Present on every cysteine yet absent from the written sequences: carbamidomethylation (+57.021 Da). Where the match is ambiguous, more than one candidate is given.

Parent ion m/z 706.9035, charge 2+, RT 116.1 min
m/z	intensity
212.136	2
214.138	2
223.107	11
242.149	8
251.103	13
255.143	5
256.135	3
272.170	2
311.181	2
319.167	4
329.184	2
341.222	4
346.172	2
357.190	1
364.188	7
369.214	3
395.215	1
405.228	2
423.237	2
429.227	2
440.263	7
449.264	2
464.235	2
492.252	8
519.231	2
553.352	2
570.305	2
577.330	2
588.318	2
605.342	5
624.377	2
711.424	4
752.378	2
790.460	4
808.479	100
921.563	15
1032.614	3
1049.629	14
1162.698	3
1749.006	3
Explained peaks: 272.17 -> y2 +PR | 440.26 -> y4 +PA | 553.35 -> y5 +L | 624.38 -> y6 +A | 711.42 -> y7 +S | 808.48 -> y8 +P | 921.56 -> y9 +L | 1049.63 -> y10 +Q | 1162.70 -> y11 +I | 251.10 -> b2 +SY | 364.19 -> b3 +I | 492.25 -> b4 +Q | 605.34 -> b5 +L | 255.14 -> y2-NH3 | 423.24 -> y4-NH3 | 790.46 -> y8-H2O | 346.17 -> b3-H2O | 588.32 -> b5-NH3 | 223.11 -> a2 | 242.15 -> IQ internal | 369.21 -> LPSA internal
Proposed peptides:
1. SYIQLPSALPAPR, very high
PTMs: none | Chemical formula: C65H105N17O18 | Precursor mass error: +7.1 ppm | Matched intensity: 85%

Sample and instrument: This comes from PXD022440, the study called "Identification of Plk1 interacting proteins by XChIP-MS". The sample analysed here came from Xenopus laevis. Experimental condition: material: chromatin immunoprecipitate from sperm nuclei replicated in egg extract; extract: formaldehyde cross-linked chromatin immunoprecipitation, in-gel tryptic digest. Digested with trypsin. Which instrument? TripleTOF 4600.